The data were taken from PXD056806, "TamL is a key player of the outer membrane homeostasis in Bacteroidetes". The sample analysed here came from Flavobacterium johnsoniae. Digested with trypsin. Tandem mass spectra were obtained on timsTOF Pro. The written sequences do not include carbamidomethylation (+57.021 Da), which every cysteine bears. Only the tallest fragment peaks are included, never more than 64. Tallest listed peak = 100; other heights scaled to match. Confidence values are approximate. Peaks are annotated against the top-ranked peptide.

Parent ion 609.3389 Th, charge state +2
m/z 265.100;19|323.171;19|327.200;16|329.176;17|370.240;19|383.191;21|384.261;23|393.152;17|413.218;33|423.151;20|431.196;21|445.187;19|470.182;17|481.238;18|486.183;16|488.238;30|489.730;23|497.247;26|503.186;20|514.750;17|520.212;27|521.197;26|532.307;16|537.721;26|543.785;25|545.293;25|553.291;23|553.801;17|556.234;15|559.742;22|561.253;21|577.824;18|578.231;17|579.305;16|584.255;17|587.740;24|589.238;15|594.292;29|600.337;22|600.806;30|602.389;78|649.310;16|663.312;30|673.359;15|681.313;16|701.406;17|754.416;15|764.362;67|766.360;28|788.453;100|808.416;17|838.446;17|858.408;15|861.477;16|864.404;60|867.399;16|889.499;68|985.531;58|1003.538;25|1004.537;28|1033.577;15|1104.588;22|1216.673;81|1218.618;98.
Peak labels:
y5 602.389
y7 +GE 788.453
y8 +T 889.499
y9 +N 1003.538
y10 +T 1104.588
b3 +LTN 329.176
y9-H2O 985.531
y10-H2O(2+) 543.785
parent-H2O(2+) 600.337
y9 iso1 1004.537
Rank 1: LTNTGETILQK
Est. probability: 99%
Modifications: none | Calculated mass: 1216.6663 Da | Bonds covered: 5 of 10 | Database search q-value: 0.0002 | Source protein: Transcriptional regulator, MarR family (SAMN05444388_103451, A0A1M5LG39) | Protein's organism: Flavobacterium johnsoniae